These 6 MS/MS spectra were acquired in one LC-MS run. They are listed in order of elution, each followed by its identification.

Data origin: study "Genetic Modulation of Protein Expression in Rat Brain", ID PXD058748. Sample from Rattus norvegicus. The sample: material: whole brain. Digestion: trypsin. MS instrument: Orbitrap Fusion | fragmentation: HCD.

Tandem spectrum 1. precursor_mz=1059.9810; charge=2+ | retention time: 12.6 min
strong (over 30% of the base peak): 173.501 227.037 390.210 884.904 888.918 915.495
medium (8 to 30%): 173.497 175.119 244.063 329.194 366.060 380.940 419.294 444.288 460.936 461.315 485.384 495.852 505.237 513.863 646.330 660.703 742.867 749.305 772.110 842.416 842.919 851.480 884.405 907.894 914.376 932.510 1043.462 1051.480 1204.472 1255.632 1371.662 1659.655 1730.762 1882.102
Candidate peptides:
1) (tmtpro)-RPGANDGAPDDEDDGASR | very likely, 90%
Modified residues: a TMTpro tag on the N-terminus | Calculated monoisotopic mass: 2117.9535 Da | From protein: Sodium/calcium exchanger 2 (Slc8a2, P48768) | Position in protein: 378-395 | Residues whose order the peaks leave open: P2-D6, G7-D10, E12-D13, G15-S17
Fragment ions: 175.119 y1 | 390.210 y4 | 461.315 b1 | 505.237 y5 | 749.305 y7 | 915.495 b6 | 1051.480 prec-NH3²⁺ | 1204.472 y12 | 1255.632 b10

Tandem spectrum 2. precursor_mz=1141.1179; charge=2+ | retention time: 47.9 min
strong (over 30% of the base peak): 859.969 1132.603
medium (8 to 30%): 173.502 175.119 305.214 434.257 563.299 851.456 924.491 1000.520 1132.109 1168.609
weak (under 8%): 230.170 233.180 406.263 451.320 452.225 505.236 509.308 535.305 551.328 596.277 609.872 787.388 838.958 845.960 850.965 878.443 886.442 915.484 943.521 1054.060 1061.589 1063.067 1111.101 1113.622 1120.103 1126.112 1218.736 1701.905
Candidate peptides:
1) (tmtpro)-EEPPSLRPAPPPISGGGYR | very likely, 90%
Modified residues: a TMTpro tag on the N-terminus | Calculated monoisotopic mass: 2280.2187 Da | From protein: Fibrinogen beta chain (Fgb, P14480) | Position in protein: 42-60 | Residues whose order the peaks leave open: P3-R7, P8-A9, P10-I13, S14-G15, G16-Y18
Fragment ions: 175.119 y1 | 305.214 tag ion | 406.263 a1 | 434.257 b1 | 452.225 y4 | 535.305 a2 | 551.328 int(PPSLR) | 563.299 b2 | 596.277 y6 | 850.965 y17-H2O²⁺ | 851.456 y17-NH3²⁺ | 859.969 y17²⁺ | 886.442 y9-NH3 | 915.484 y18-H2O²⁺ | 924.491 y18²⁺ | 1000.520 y10 | 1054.060 b18²⁺ | 1113.622 b7 | 1132.109 prec-H2O²⁺ | 1132.603 prec-NH3²⁺ | 1168.609 y12 | 1701.905 y17-NH3

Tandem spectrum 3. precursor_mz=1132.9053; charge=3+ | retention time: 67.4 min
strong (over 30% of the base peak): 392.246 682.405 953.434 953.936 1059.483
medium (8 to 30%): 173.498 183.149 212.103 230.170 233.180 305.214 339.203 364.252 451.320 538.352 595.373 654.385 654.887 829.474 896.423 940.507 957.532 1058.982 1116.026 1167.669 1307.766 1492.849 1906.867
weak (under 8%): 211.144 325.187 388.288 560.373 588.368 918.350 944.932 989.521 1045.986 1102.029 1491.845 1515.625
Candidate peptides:
1) (tmtpro)-SPVQSADREEEEEDPNLPIQFSGSK(tmtpro) | near certain, 99%
Modified residues: a TMTpro tag on the N-terminus and a TMTpro tag on K25 | Calculated monoisotopic mass: 3395.6978 Da | From protein: Ubiquinol-cytochrome c reductase complex assembly factor 4 (Uqcc4, D4ACY1) | Position in protein: 34-58 | Residues whose order the peaks leave open: P2-V3, Q4-D7, R8-D14, P15-N16, P18-I19
Fragment ions: 183.149 int(LP-CO) | 211.144 int(LP) | 212.103 int(PN) | 305.214 tag ion | 325.187 int(PVQ) | 339.203 int(PIQ) | 364.252 a1 | 392.246 b1 | 451.320 y1 | 538.352 y2 | 560.373 a3 | 588.368 b3 | 595.373 y3 | 682.405 y4 | 829.474 y5 | 940.507 y6-NH3 | 953.434 b14²⁺ | 953.936 b14²⁺ isotope | 957.532 y6 | 989.521 b7 | 1058.982 b16²⁺ | 1059.483 b16²⁺ isotope | 1167.669 y8 | 1491.845 y11 | 1492.849 y11 isotope

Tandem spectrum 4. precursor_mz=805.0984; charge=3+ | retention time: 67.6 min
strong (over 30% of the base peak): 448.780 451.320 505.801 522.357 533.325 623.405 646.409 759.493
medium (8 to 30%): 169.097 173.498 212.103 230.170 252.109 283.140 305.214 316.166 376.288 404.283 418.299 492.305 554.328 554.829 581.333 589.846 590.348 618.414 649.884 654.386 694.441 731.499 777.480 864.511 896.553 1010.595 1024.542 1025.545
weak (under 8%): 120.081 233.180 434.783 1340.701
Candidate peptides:
1) (tmtpro)-VELLHNPAFC(cam)SM(ox)ATAK(tmtpro) | near certain, 99%
Modified residues: a TMTpro tag on the N-terminus, carbamidomethylation on C10, oxidation on M12 and a TMTpro tag on K16 | Calculated monoisotopic mass: 2412.2791 Da | From protein: Complement C3 (C3, P01026) | Position in protein: 864-879 | Residues whose order the peaks leave open: F9-M12
Fragment ions: 120.081 Imm-F | 169.097 int(PA) | 212.103 int(NP) | 252.109 int(HN) | 283.140 int(NPA) | 305.214 tag ion | 316.166 int(PAF) | 376.288 a1 | 404.283 b1 | 448.780 b5²⁺ | 451.320 y1 | 505.801 b6²⁺ | 522.357 y2 | 533.325 b2 | 554.328 b7²⁺ | 554.829 b7²⁺ isotope | 581.333 b8-NH3²⁺ | 589.846 b8²⁺ | 590.348 b8²⁺ isotope | 618.414 a3 | 623.405 y3 | 646.409 b3 | 694.441 y4 | 731.499 a4 | 759.493 b4 | 777.480 y5-CH4SO | 864.511 y6-CH4SO | 896.553 b5 | 1010.595 b6 | 1024.542 y7-CH4SO | 1025.545 y7-CH4SO isotope

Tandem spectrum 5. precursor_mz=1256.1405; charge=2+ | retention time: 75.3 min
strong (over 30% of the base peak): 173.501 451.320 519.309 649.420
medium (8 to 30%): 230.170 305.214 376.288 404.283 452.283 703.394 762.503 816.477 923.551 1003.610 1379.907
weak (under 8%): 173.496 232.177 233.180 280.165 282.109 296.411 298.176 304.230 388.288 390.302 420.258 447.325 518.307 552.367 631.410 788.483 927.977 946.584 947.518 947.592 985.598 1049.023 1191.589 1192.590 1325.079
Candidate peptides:
1) (tmtpro)-VDPSLMEDSDDGPSLPTK(tmtpro) | near certain, 99%
Modified residues: a TMTpro tag on the N-terminus and a TMTpro tag on K18 | Calculated monoisotopic mass: 2510.2707 Da | From protein: Protein RER1 (Rer1, Q498C8) | Position in protein: 87-104 | Residues whose order the peaks leave open: P3-S4, E7-D8, S9-D11, P13-S14
Fragment ions: 280.165 int(PSL-H2O) | 298.176 int(PSL) | 305.214 tag ion | 376.288 a1 | 404.283 b1 | 451.320 y1 | 519.309 b2 | 552.367 y2 | 631.410 y3-H2O | 649.420 y3 | 703.394 b4 | 762.503 y4 | 788.483 a5 | 816.477 b5 | 946.584 y6 | 947.518 b6 | 985.598 y7-H2O | 1003.610 y7 | 1191.589 b8 | 1192.590 b8 isotope

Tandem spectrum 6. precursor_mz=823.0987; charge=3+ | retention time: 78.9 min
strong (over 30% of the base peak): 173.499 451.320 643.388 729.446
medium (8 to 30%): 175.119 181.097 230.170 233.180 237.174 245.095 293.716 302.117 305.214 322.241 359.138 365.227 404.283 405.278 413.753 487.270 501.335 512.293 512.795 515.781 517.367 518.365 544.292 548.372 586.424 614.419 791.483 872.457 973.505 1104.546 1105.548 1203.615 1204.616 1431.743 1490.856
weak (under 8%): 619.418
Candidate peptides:
1) (tmtpro)-M(ox)LLDPM(ox)GGIVMTNDGNAILR | very likely, 90%
Modified residues: a TMTpro tag on the N-terminus, oxidation on M1 and oxidation on M6 | Calculated monoisotopic mass: 2466.2605 Da | From protein: T-complex protein 1 subunit gamma (Cct3, Q6P502) | Position in protein: 49-68 | Residues whose order the peaks leave open: M1-I9, N13-D14, G15-L19
Fragment ions: 175.119 y1 | 302.117 int(PM(ox)G) | 305.214 tag ion | 359.138 int(PM(ox)GG) | 501.335 b2-CH4SO | 614.419 b3-CH4SO | 643.388 y6 | 729.446 b4-CH4SO | 872.457 y8 | 973.505 y9 | 1104.546 y10 | 1105.548 y10 isotope | 1203.615 y11 | 1204.616 y11 isotope